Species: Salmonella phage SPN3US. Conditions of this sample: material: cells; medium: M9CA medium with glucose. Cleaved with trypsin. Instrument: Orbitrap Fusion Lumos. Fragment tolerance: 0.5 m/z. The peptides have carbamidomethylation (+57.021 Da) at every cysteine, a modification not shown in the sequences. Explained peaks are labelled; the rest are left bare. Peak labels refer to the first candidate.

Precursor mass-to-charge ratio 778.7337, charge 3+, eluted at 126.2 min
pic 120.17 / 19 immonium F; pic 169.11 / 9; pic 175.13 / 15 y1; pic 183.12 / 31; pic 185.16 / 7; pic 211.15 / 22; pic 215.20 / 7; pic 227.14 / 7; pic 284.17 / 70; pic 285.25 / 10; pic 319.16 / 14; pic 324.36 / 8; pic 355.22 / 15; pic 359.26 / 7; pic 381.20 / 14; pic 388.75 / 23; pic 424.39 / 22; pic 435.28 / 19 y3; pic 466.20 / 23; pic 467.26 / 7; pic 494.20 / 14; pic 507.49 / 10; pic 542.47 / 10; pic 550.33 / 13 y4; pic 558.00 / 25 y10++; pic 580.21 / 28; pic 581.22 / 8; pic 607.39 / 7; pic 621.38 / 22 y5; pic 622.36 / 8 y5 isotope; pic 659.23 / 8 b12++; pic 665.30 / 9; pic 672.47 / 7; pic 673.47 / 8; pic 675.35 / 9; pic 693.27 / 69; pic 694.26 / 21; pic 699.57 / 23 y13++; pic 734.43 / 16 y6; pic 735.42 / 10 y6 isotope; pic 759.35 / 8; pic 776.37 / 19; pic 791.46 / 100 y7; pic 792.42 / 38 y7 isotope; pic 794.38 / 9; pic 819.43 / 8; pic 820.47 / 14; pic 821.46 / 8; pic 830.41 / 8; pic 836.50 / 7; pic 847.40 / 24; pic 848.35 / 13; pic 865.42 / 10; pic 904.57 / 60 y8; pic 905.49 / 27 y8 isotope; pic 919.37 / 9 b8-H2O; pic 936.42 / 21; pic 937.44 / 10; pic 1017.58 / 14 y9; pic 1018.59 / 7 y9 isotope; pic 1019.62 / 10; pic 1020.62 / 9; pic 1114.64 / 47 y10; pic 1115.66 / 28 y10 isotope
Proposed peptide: [Carbamyl]-M[Oxidation]FENITAAPADPILGLADLFR
Est. probability: 0.55